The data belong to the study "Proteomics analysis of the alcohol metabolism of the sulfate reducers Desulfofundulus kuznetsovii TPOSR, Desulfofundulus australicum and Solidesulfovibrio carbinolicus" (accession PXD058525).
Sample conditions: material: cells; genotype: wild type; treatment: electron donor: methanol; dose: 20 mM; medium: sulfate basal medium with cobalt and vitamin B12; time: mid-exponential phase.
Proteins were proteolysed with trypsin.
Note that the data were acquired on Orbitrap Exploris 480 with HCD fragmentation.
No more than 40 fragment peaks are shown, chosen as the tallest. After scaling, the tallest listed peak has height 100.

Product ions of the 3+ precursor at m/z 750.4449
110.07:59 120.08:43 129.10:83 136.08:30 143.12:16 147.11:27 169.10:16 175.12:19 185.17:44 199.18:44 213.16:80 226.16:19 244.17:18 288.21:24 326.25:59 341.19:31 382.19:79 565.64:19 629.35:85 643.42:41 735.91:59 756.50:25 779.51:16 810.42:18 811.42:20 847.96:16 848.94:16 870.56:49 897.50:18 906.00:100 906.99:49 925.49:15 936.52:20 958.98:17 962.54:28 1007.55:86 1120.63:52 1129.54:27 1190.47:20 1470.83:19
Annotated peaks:
- 175.12: y1 +R
- 288.21: y2 +I
- 643.42: y5 +LLE
- 756.50: y6 +I
- 735.91: y12++
- 906.00: y15++ +PKD
- 962.54: y16++ +L
- 213.16: b2 +VL
- 326.25: b3 +L
- 779.51: b7
- 185.17: a2
- 341.19: int(PKD)
Best hit: VLLLPKDPMDEKNILLEIR
Chance of being right: 0.99
Theoretical neutral mass: 2248.2865 Da; Mass error: +11.7 ppm; Backbone bonds with an ion: 8 of 18; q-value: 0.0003; Precursor neutral mass: 2248.313 Da; Order not shown by the fragments: V1-L2, P5-D7, P8-N13, L15-E17
Apparently also in the isolation window: MLHIAEFTADLIK [z=2] - y1 147.11, b3 382.19, y8 936.52, y9 1007.55, y10 1120.63, b10 1129.54